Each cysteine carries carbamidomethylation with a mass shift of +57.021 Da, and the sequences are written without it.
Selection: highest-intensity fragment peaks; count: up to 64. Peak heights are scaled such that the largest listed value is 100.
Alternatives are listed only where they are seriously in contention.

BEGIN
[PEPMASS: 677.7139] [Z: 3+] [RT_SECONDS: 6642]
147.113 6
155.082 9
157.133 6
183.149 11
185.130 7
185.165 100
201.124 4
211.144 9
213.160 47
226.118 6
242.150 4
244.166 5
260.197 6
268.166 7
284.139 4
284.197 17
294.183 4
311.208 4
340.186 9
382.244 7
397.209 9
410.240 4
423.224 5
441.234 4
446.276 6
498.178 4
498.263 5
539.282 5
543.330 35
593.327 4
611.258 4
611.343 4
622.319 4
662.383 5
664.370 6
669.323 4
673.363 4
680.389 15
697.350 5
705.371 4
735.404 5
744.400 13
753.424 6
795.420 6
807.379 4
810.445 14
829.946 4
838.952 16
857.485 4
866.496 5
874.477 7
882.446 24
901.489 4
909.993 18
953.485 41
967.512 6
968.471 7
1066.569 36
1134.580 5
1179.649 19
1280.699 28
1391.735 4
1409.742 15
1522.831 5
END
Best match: VIAAGPLETLLASDHPWLK, probability 99%
PTMs: none; Precursor error: -0.1 ppm; Explained intensity: 79%; Protein: ATP-binding cassette domain-containing protein (EHO51_13605, A0A3G8M9A4); Residues whose order the peaks leave open: V1-I2
Peak identities:
mz,ion
147.113,y1
155.082,internal GP
157.133,internal IA-CO
183.149,internal PL-CO
185.130,internal IA
185.165,a2
211.144,internal PL
213.160,b2
226.118,internal AGP
260.197,y2
268.166,internal GPL
284.139,internal PW
284.197,b3
340.186,internal PLE
397.209,internal GPLE
441.234,internal PLET
446.276,y3
543.330,y4
680.389,y5
705.371,y12(2+)
795.420,y6
810.445,y14(2+)
829.946,y15-H2O(2+)
838.952,y15(2+)
874.477,y16(2+)
882.446,y7
909.993,y17(2+)
953.485,y8
1066.569,y9
1179.649,y10
1280.699,y11
1391.735,y12-H2O
1409.742,y12
1522.831,y13

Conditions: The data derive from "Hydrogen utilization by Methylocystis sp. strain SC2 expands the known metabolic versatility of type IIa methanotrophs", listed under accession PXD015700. The sample comes from Methylocystis hydrogenophila. Recorded for this sample: strain: SC2; material: cells. Enzyme: trypsin. The mass spectrometer was Q Exactive.